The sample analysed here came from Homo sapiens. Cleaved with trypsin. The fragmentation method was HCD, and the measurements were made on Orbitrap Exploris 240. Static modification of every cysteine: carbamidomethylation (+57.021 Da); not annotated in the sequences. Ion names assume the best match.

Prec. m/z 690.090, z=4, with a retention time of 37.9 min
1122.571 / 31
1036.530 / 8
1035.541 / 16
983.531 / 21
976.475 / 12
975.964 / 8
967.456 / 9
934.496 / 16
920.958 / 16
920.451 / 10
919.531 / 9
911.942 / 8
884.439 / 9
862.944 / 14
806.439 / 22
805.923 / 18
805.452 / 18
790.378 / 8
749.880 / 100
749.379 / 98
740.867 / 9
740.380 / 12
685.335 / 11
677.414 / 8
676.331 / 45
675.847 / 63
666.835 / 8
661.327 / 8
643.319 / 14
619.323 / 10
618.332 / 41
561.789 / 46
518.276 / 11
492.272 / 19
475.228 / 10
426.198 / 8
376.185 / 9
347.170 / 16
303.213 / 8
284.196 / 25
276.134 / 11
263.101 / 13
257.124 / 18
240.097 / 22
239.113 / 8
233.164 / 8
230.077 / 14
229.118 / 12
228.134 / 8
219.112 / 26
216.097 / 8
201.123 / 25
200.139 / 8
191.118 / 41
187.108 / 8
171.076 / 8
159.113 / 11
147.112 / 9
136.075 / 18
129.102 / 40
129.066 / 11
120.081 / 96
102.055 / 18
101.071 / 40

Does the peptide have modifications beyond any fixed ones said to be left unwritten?
None to report.

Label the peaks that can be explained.
147.112: y1; 303.213: y2; 805.452: y7; 934.496: y8; 1035.541: y9; 518.276: y9^2; 1122.571: y10; 561.789: y10^2; 618.332: y11^2; 675.847: y12^2; 749.379: y13^2; 805.923: y14^2; 862.944: y15^2; 920.451: y16^2; 219.112: b2; 347.170: b3; 475.228: b4; 661.327: b6; 790.378: b7; 129.102: y1-18; 666.835: y12-18^2; 740.380: y13-18^2; 740.867: y13-17^2; 911.942: y16-17^2; 975.964: y17-17^2; 643.319: b6-18; 191.118: a2; 159.113: internal SV-28; 187.108: internal SV; 200.139: internal NL-28; 201.123: internal IS; 216.097: internal QS; 228.134: internal NL; 229.118: internal VE; 230.077: internal DN; 257.124: internal QQ; 263.101: internal FD; 276.134: internal FQ; 376.185: internal LFD; 101.071: imm Q; 102.055: imm E; 120.081: imm F; 749.880: y13^2 isotope; 920.958: y16^2 isotope

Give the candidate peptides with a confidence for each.
AFQQSVEQDNLFDISTEEGSTKRK [99%]

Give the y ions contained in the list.
y1, y2, y7, y8, y9, y10, y11, y12, y13, y14, y15 and y16.

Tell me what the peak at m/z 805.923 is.
The peak at m/z 805.923 is the ion y14^2, which here means the last 14 residues (LFDISTEEGSTKRK), charge 2+.

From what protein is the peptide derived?
Protein RRP5 homolog (PDCD11, Q14690), residues 22 to 45.